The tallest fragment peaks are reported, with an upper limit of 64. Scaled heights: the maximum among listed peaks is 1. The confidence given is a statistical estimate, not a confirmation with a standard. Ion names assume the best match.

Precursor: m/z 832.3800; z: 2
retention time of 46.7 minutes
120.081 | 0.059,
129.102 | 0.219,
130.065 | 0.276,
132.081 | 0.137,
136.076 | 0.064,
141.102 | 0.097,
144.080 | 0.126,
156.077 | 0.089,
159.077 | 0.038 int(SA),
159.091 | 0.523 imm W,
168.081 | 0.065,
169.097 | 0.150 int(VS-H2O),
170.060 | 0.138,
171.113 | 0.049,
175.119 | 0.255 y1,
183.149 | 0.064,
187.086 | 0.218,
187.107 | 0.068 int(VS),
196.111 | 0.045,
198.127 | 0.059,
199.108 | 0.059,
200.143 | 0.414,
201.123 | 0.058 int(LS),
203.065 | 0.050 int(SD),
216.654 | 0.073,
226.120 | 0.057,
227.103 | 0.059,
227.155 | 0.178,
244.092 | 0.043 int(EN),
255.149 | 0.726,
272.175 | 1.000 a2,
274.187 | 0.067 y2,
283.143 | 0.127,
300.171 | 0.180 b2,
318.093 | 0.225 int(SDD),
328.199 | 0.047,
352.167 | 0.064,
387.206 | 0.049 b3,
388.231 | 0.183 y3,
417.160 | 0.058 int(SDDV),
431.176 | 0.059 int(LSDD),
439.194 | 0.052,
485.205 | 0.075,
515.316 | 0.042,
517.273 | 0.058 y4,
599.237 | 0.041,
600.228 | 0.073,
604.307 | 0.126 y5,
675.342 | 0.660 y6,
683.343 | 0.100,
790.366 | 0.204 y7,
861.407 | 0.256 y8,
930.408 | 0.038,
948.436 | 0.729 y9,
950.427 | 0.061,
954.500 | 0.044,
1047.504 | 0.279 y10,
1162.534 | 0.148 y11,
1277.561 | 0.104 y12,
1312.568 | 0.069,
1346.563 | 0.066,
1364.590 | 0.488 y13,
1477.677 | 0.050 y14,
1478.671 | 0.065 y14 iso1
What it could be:
- WLSDDVSADASENVR (prob. 99%)
Modified residues: none | Formula: C69H106N20O28 | Theoretical neutral mass: 1662.7485 Da | Explained intensity: 60% | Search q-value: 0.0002 | Source protein: Triosephosphate isomerase (ALT_7154, A0AAN5YJL8) | Protein positions: 192-206 | Measured neutral mass: 1662.745 Da

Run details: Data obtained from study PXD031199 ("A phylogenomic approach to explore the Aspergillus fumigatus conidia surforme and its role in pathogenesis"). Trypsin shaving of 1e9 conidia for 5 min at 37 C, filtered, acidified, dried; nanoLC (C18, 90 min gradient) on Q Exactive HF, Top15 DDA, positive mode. Recorded for this sample: material: conidial surface peptides (trypsin shaving); medium: potato dextrose agar. Protease used: trypsin. The peptides were measured on Q Exactive HF.